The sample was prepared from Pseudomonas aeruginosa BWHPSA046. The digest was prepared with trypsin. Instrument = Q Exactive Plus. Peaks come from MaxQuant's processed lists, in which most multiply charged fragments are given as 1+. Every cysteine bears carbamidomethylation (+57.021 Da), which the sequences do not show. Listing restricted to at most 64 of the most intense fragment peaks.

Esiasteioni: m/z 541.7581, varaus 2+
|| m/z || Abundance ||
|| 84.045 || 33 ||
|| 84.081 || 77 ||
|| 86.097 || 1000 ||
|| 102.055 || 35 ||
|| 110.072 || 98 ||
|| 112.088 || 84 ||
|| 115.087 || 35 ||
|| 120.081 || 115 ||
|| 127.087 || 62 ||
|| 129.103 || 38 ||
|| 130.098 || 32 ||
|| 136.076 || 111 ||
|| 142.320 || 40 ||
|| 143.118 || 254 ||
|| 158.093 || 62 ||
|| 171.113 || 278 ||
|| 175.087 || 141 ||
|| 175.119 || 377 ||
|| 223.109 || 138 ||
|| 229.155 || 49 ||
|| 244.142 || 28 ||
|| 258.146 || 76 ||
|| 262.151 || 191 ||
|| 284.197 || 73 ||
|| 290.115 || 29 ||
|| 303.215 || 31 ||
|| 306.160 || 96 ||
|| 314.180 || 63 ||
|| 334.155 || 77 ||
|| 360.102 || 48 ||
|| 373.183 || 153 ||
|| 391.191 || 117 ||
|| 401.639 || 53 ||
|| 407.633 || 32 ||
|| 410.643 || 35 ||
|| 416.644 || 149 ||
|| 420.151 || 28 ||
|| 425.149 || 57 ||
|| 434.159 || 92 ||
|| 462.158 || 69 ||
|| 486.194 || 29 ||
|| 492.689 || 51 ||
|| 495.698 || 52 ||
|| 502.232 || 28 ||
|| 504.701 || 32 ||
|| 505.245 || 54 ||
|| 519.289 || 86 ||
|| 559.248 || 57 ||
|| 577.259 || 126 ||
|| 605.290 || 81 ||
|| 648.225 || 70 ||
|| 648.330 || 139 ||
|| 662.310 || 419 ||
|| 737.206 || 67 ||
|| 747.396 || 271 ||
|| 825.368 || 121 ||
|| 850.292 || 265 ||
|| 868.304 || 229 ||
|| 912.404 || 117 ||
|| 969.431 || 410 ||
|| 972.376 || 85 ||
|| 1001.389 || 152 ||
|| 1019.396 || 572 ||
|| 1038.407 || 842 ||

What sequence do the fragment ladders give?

In neutral form, the 2+ precursor at m/z 541.7581 has a mass of 1081.502 Da.

Starting from water plus a proton (19.018), the y series reads from the C-terminus:
y1 175.119: +156.101 = R
y 605.290: +430.171 = a gap of unknown composition
y 662.310: +57.020 = G
y 825.368: +163.058 = Y
y 912.404: +87.036 = S
y 969.431: +57.027 = G
Last y ion to MH+: 113.08 = L/I

Reading the b ions from the N-terminus, with a proton (1.007) as the start:
b2 171.113: +170.106 = a gap that may be A + V, or G + L/I (this step gives no order)
b3 258.146: +87.033 = S

What the steps support is LGSYG(430.171 Da)R; they leave the rest open. Any L could be I.

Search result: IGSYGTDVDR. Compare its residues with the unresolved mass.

TDVD accounts for the 430.171 gap (calc. 430.170).
Whole peptide: calculated 1081.504 Da, measured 1081.502.

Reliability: secure, 99%
Interpreted peaks:
86.097,immonium L/I
112.088,immonium R-NH3
136.076,immonium Y
143.118,a2
158.093,y1-NH3
171.113,b2
175.119,y1
258.146,b3
605.290,y5
662.310,y6
825.368,y7
912.404,y8
969.431,y9